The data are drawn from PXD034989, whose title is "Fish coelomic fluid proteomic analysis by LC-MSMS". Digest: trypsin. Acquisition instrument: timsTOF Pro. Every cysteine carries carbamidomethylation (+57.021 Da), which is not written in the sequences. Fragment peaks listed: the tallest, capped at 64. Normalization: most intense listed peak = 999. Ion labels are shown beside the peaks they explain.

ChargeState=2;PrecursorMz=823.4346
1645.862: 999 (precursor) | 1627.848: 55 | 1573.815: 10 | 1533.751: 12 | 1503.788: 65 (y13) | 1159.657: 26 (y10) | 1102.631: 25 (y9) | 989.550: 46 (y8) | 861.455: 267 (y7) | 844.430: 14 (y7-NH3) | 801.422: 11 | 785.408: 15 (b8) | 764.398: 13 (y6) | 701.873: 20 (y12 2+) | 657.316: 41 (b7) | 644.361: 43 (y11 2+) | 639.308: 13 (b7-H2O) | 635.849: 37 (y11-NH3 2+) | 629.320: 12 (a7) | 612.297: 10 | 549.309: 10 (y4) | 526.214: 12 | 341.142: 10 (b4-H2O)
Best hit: AATDQGLKPSQVQFR - confident, 99%
Theoretical neutral mass: 1644.8584 Da; Bond coverage: 9 of 14; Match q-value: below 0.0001; Source protein: Laminin subunit gamma-2 (lamc2, A0A6P6JPU8); Location: 180-194; Neutral mass: 1644.855 Da